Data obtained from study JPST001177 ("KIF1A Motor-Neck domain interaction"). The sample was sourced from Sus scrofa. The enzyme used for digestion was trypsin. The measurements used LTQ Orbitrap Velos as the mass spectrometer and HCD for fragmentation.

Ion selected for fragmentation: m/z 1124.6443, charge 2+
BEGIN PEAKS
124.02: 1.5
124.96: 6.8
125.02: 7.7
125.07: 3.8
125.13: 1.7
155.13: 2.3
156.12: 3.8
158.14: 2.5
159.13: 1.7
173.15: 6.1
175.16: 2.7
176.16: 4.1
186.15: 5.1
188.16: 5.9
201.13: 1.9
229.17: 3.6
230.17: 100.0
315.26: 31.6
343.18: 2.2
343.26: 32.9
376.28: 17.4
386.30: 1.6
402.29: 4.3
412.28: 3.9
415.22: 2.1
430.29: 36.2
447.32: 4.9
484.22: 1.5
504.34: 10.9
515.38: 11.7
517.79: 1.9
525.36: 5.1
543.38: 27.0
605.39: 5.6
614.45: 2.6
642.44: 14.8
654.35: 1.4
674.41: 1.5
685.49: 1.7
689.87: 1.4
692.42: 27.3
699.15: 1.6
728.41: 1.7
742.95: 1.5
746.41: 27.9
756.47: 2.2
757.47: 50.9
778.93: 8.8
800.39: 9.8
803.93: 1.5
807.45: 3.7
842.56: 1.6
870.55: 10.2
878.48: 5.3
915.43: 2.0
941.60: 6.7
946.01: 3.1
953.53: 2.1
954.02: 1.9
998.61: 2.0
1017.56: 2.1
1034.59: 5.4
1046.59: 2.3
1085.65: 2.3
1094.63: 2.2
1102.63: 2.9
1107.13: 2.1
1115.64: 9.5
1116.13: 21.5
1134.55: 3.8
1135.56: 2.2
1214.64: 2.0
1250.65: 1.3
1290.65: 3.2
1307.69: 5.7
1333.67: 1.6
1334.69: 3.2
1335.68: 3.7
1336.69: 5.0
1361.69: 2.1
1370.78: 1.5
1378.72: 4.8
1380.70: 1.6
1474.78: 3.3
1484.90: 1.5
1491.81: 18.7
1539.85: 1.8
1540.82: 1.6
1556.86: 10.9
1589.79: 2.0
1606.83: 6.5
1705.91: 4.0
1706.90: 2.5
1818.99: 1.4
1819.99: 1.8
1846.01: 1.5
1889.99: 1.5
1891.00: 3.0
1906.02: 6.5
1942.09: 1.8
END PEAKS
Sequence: [+229.1629]-ISLVDLAGSERADSTGAK[+229.1629], 99%
Mods: a TMT 6/10/11-plex tag on the N-terminus and a TMT 6/10/11-plex tag on K18
Elemental formula: C90[13C]8H168N24[15N]2O33
Precursor error: +11.7 ppm
Explained intensity: 80%
Observed mass: 2247.274 Da
Fragment ions:
y1 +K[+229.1629] 376.28
y2 +A 447.32
y3 +G 504.34
y4 +T 605.39
y5 +S 692.42
y6 +D 807.45
y7 +A 878.48
y8 +R 1034.59
y10 +SE 1250.65
y11 +G 1307.69
y11++ 654.35
y12 +A 1378.72
y12++ 689.87
y13 +L 1491.81
y13++ 746.41
y14 +D 1606.83
y14++ 803.93
y15 +V 1705.91
y16 +L 1818.99
y17 +S 1906.02
b1 +[+229.1629]-I 343.26
b2 +S 430.29
b3 +L 543.38
b4 +V 642.44
b5 +D 757.47
b6 +L 870.55
b7 +A 941.60
b8 +G 998.61
b9 +S 1085.65
b11 +ER 1370.78
b13 +AD 1556.86
b13++ 778.93
y5-H2O 674.41
y8-NH3 1017.56
y11-NH3 1290.65
y12-NH3 1361.69
y13-NH3 1474.78
b2-H2O 412.28
b3-H2O 525.36
a1 315.26
a2 402.29
a3 515.38
a4 614.45
a6 842.56
precursor-H2O++ 1115.64
precursor-NH3++ 1116.13
SL internal 201.13
RAD internal 343.18
SLVD internal 415.22
cleaved tag 230.17
y16 M+1 1819.99